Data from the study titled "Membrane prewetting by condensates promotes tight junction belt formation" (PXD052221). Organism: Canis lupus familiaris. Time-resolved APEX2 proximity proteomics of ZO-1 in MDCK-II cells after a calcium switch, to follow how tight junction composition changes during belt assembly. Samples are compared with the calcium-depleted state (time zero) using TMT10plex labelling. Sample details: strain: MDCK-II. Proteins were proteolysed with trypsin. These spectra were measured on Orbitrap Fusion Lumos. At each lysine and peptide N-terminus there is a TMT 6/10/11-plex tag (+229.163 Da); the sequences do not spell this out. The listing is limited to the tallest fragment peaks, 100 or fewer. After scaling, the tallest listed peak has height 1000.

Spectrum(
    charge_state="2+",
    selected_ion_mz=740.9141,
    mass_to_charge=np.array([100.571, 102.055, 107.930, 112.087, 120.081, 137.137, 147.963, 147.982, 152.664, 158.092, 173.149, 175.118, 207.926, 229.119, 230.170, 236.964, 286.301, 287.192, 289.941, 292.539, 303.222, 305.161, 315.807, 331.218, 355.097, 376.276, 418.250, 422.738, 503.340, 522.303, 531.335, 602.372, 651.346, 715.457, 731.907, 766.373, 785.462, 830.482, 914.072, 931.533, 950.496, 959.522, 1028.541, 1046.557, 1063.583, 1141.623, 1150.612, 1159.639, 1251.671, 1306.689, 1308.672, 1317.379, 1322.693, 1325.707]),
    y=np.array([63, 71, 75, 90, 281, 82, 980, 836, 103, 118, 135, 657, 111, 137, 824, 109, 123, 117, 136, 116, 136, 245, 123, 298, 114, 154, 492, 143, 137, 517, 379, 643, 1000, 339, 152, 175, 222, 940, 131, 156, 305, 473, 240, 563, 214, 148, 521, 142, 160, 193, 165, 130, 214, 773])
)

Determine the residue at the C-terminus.
Arginine, written R.

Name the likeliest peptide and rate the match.
TSLALDESLFR (very strong)

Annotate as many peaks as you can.
102.055 imm. E | 112.087 imm. R-NH3 | 120.081 imm. F | 158.092 y1-NH3 | 175.118 y1 | 229.119 internal-LD | 230.170 tag ion | 303.222 a1 | 305.161 y2-NH3 | 331.218 b1 | 418.250 b2 | 503.340 a3 | 522.303 y4 | 531.335 b3 | 602.372 b4 | 651.346 y5 | 715.457 b5 | 731.907 precursor-H2O 2+ | 766.373 y6 | 830.482 b6 | 931.533 a7 | 950.496 y8 | 959.522 b7 | 1028.541 b8-H2O | 1046.557 b8 | 1063.583 y9 | 1141.623 b9-H2O | 1150.612 y10 | 1159.639 b9

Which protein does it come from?
Bcl-2-like protein 2 (PABPN1, A0A8C0Q5E6), residues 255 to 265.

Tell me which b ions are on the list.
b1, b2, b3, b4, b5, b6, b7, b8 and b9.